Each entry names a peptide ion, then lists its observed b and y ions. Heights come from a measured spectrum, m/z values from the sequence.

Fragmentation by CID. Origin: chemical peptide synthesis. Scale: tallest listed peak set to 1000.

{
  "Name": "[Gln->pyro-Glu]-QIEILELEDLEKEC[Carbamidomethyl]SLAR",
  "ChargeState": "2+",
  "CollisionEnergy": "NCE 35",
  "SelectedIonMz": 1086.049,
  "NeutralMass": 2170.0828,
  "mz_array": [354.166, 359.240, 446.272, 467.250, 553.287, 580.334, 606.303, 610.801, 675.322, 709.377, 718.880, 731.864, 735.345, 783.401, 796.385, 822.461, 852.927, 863.440, 906.932, 909.469, 951.503, 963.474, 973.991, 992.483, 1030.533, 1066.530, 1105.567, 1179.614, 1220.594, 1308.657, 1349.637, 1462.721, 1565.795, 1591.763, 1704.847, 1725.825],
  "intensity_array": [260, 40, 90, 780, 60, 560, 360, 70, 50, 560, 80, 220, 520, 10, 210, 200, 420, 1000, 20, 360, 200, 20, 90, 670, 30, 40, 870, 50, 860, 30, 910, 670, 110, 390, 170, 20],
  "annotation": ["b3", "y3", "y4", "b4", "y9(2+)", "b5", "y5", "y10(2+)", "y11(2+)", "b6", "b12(2+)", "y12(2+)", "y6", "b13(2+)", "y13(2+)", "b7", "y14(2+)", "y7", "b15(2+)", "y15(2+)", "b8", "b16(2+)", "y16(2+)", "y8", "y17(2+)", "b9", "y9", "b10", "y10", "b11", "y11", "y12", "b13", "y13", "y14", "b14"]
}

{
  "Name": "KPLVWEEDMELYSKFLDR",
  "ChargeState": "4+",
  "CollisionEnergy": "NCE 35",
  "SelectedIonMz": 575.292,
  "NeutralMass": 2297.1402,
  "mz_array": [175.119, 202.119, 219.657, 226.155, 226.803, 275.653, 290.146, 310.168, 312.697, 339.239, 339.700, 347.862, 377.218, 383.216, 390.877, 403.230, 434.557, 438.307, 441.740, 464.748, 472.899, 499.253, 515.913, 521.290, 550.298, 558.927, 564.773, 583.624, 585.811, 620.954, 624.387, 629.295, 632.646, 651.332, 653.977, 670.341, 678.393, 685.837, 691.671, 708.845, 724.022, 753.429, 765.425, 767.368, 773.366, 810.884, 837.888, 874.932, 882.472, 928.489, 930.927, 948.466, 980.461, 997.499, 1037.004],
  "intensity_array": [30, 10, 20, 40, 40, 30, 20, 40, 70, 70, 40, 20, 150, 60, 20, 60, 90, 330, 310, 240, 80, 240, 110, 290, 220, 170, 160, 70, 350, 340, 230, 100, 40, 500, 90, 30, 70, 120, 80, 1000, 130, 170, 100, 60, 760, 50, 210, 30, 60, 20, 10, 30, 10, 40, 10],
  "annotation": ["y1", "y3(2+)", "b4(2+)", "b2", "y5(3+)", "y4(2+)", "y2", "y7(3+)", "b5(2+)", "b3", "y5(2+)", "y8(3+)", "b6(2+)", "y6(2+)", "y9(3+)", "y3", "y10(3+)", "b4", "b7(2+)", "y7(2+)", "y11(3+)", "b8(2+)", "y12(3+)", "y8(2+)", "y4", "y13(3+)", "b9(2+)", "b14(3+)", "y9(2+)", "y14(3+)", "b5", "b10(2+)", "b15(3+)", "y10(2+)", "y15(3+)", "b16(3+)", "y5", "b11(2+)", "y16(3+)", "y11(2+)", "y17(3+)", "b6", "y6", "b12(2+)", "y12(2+)", "b13(2+)", "y13(2+)", "b14(2+)", "b7", "y7", "y14(2+)", "b15(2+)", "y15(2+)", "b8", "y16(2+)"]
}

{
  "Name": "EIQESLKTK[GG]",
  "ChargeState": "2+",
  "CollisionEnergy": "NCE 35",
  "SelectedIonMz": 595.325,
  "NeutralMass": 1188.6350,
  "mz_array": [243.134, 261.156, 345.711, 362.203, 371.193, 414.727, 465.251, 474.261, 490.298, 500.235, 530.803, 587.267, 603.382, 690.414, 700.351, 819.457, 828.446, 929.494, 947.516],
  "intensity_array": [60, 300, 20, 650, 130, 10, 950, 550, 1000, 120, 60, 970, 400, 740, 220, 640, 80, 220, 230],
  "annotation": ["b2", "y1", "y5(2+)", "y2", "b3", "b7(2+)", "b8(2+)", "y7(2+)", "y3", "b4", "y8(2+)", "b5", "y4", "y5", "b6", "y6", "b7", "b8", "y7"]
}

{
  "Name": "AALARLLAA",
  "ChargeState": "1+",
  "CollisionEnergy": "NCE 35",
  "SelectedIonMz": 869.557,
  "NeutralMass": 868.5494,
  "mz_array": [256.166, 327.203, 387.260, 483.304, 543.361, 596.388, 614.398, 709.472, 727.482, 780.509, 798.520],
  "intensity_array": [40, 90, 30, 600, 80, 180, 70, 320, 80, 880, 1000],
  "annotation": ["b3", "b4", "y4", "b5", "y5", "b6", "y6", "b7", "y7", "b8", "y8"]
}

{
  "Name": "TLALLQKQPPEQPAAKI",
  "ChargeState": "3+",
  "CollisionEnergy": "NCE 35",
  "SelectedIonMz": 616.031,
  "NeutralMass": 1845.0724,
  "mz_array": [215.139, 260.197, 286.176, 331.234, 384.753, 399.260, 427.243, 448.782, 475.769, 497.308, 499.324, 512.344, 539.798, 603.846, 610.356, 627.382, 640.403, 667.875, 674.385, 724.417, 756.425, 758.430, 768.498, 780.959, 793.949, 816.478, 853.478, 857.996, 873.020, 896.556, 950.531],
  "intensity_array": [110, 70, 80, 20, 10, 100, 30, 130, 780, 20, 100, 140, 70, 120, 60, 20, 30, 400, 120, 500, 10, 30, 40, 230, 340, 1000, 70, 110, 20, 240, 130],
  "annotation": ["b2", "y2", "b3", "y3", "b7(2+)", "b4", "y8(2+)", "b8(2+)", "y9(2+)", "b9(2+)", "y5", "b5", "y10(2+)", "y11(2+)", "b11(2+)", "y6", "b6", "y12(2+)", "b12(2+)", "y13(2+)", "y7", "b14(2+)", "b7", "y14(2+)", "b15(2+)", "y15(2+)", "y8", "b16(2+)", "y16(2+)", "b8", "y9"]
}

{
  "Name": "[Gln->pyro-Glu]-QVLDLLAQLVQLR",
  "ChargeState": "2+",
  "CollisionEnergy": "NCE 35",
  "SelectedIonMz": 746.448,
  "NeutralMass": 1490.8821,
  "mz_array": [288.203, 324.192, 416.262, 439.219, 515.330, 552.303, 584.856, 628.414, 641.398, 665.387, 736.424, 756.473, 827.510, 864.483, 940.594, 977.567, 1053.678, 1076.635, 1204.694, 1317.778],
  "intensity_array": [250, 10, 910, 170, 640, 440, 30, 350, 40, 560, 210, 360, 650, 100, 210, 760, 30, 1000, 50, 280],
  "annotation": ["y2", "b3", "y3", "b4", "y4", "b5", "y10(2+)", "y5", "y11(2+)", "b6", "b7", "y6", "y7", "b8", "y8", "b9", "y9", "b10", "b11", "b12"]
}

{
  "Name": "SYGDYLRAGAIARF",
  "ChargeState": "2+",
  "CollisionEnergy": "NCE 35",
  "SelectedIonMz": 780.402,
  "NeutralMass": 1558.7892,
  "mz_array": [487.798, 569.330, 577.346, 626.844, 634.367, 655.354, 697.862, 699.298, 705.404, 736.886, 855.400, 926.437, 1054.495, 1167.579, 1238.616],
  "intensity_array": [27, 1000, 27, 27, 81, 27, 297, 14, 149, 27, 54, 27, 54, 54, 54],
  "annotation": ["y9(2+)", "y10(2+)", "y5", "y11(2+)", "y6", "y12(2+)", "b13(2+)", "b6", "y7", "y13(2+)", "b7", "b8", "b10", "b11", "b12"]
}

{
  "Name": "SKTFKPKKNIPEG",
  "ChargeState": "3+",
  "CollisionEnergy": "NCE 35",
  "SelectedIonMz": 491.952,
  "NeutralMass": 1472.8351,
  "mz_array": [216.134, 302.135, 317.182, 409.250, 415.219, 441.756, 464.250, 473.298, 505.803, 530.319, 579.338, 586.861, 592.345, 629.861, 635.388, 657.357, 693.909, 699.909, 882.504],
  "intensity_array": [150, 140, 20, 10, 20, 110, 50, 30, 30, 20, 140, 270, 170, 1000, 60, 20, 20, 60, 70],
  "annotation": ["b2", "y3", "b3", "b7(2+)", "y4", "y8(2+)", "b4", "b8(2+)", "y9(2+)", "b9(2+)", "y10(2+)", "b10(2+)", "b5", "y11(2+)", "b11(2+)", "y6", "y12(2+)", "b12(2+)", "y8"]
}

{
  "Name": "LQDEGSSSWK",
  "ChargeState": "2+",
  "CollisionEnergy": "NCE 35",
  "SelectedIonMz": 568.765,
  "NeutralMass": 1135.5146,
  "mz_array": [242.150, 333.192, 357.177, 420.224, 486.219, 507.256, 512.223, 594.288, 630.273, 651.310, 780.352, 895.379, 990.416, 1023.438],
  "intensity_array": [210, 30, 60, 30, 60, 50, 110, 30, 10, 150, 120, 1000, 30, 30],
  "annotation": ["b2", "y2", "b3", "y3", "b4", "y4", "y9(2+)", "y5", "b6", "y6", "y7", "y8", "b9", "y9"]
}

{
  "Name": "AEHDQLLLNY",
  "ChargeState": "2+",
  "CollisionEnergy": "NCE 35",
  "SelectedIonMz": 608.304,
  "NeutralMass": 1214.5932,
  "mz_array": [182.081, 296.124, 404.203, 409.208, 453.173, 460.745, 517.767, 522.292, 581.231, 635.376, 694.315, 763.435, 807.400, 920.484, 1034.526],
  "intensity_array": [40, 440, 30, 300, 90, 270, 960, 120, 80, 30, 210, 10, 770, 1000, 170],
  "annotation": ["y1", "y2", "b7(2+)", "y3", "b4", "b8(2+)", "b9(2+)", "y4", "b5", "y5", "b6", "y6", "b7", "b8", "b9"]
}

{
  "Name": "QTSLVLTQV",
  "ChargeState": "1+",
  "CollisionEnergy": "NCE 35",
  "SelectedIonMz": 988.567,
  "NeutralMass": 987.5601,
  "mz_array": [347.193, 430.230, 460.277, 529.298, 559.345, 642.382, 672.429, 743.430, 759.461, 871.488],
  "intensity_array": [42, 42, 158, 305, 126, 432, 74, 432, 74, 1000],
  "annotation": ["y3", "b4", "y4", "b5", "y5", "b6", "y6", "b7", "y7", "b8"]
}